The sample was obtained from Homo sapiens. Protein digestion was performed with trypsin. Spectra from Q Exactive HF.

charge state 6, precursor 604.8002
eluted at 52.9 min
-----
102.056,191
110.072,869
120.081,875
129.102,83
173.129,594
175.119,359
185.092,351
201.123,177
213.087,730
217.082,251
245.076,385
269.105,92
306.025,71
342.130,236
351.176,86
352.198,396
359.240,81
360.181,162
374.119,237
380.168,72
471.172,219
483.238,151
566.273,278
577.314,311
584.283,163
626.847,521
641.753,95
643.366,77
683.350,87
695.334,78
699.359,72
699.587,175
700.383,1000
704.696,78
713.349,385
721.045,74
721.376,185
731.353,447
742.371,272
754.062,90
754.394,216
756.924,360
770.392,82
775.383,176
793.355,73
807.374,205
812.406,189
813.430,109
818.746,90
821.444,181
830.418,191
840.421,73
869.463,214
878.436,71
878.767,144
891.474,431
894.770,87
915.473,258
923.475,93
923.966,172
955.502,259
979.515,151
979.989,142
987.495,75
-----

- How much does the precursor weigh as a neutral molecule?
  Result 3622.758 Da; calc: (m/z − 1.00728) × 6.

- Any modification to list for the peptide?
  Yes. Modification list: oxidation on M18.

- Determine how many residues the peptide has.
  Its length is 31 residues.

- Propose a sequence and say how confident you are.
  TIHMTFVPDEEVGGHQGM[+15.9949]ELFVQRPEFHALR
P(correct): 99%

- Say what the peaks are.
  175.119 y1
359.240 y3
643.366 y5
869.463 y7
577.314 y9^2
626.847 y10^2
700.383 y11^2
756.924 y12^2
821.444 y13^2
923.475 y15^2
987.495 y16^2
742.371 y19^3
352.198 b3
483.238 b4
584.283 b5
731.353 b6
830.418 b7
754.394 y6-H2O
891.474 y15-CH4SO^2
955.502 y16-CH4SO^2
566.273 b5-H2O
713.349 b6-H2O
812.406 b7-H2O
185.092 internal PD-CO
213.087 internal PD
217.082 internal DE-CO
245.076 internal DE
269.105 internal HM
342.130 internal PDE
351.176 internal VGGH
374.119 internal DEE
380.168 internal GGHQ
471.172 internal PDEE
102.056 imm E
110.072 imm H
120.081 imm F

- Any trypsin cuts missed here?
  No, none.

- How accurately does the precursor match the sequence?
  The calculated m/z is 604.7981, so the error is +3.5 ppm.

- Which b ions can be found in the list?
  b3, b4, b5, b6 and b7.